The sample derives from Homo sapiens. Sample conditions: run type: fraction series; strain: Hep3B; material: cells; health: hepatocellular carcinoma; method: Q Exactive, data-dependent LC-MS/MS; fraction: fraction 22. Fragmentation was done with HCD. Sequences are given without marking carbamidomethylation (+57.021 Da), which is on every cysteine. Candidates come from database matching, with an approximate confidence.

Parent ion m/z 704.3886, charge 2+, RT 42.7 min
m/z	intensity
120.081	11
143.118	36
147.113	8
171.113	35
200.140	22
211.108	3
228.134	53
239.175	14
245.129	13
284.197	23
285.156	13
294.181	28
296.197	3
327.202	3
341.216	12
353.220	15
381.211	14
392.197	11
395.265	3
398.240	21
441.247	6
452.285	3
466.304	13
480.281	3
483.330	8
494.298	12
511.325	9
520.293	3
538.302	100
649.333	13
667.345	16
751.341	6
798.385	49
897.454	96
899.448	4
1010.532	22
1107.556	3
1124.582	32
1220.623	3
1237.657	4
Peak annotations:
mz,ion
120.081,F immonium
143.118,a2
147.113,y1
171.113,b2
200.140,int. LN-CO
228.134,int. LN
245.129,int. PF
284.197,b3
294.181,y2
327.202,int. NIV
341.216,int. LLN
381.211,b4-NH3
392.197,int. PFF
398.240,b4
441.247,y3
483.330,a5
494.298,b5-NH3
511.325,b5
520.293,y4-H2O
538.302,y4
649.333,y5-H2O
667.345,y5
798.385,y6
897.454,y7
1010.532,y8
1107.556,y9-NH3
1124.582,y9
1237.657,y10
Ranked matches:
#1 GLLNIVMEPFFK [0.99]
Calculated monoisotopic mass: 1406.7632 Da
Error: -0.4 ppm
Protein: Dihydroxyacetone phosphate acyltransferase (GNPAT, O15228)
Location: 258-269
Protein's organism: Homo sapiens
Neutral mass: 1406.763 Da
Residues whose order the peaks leave open: G1-L2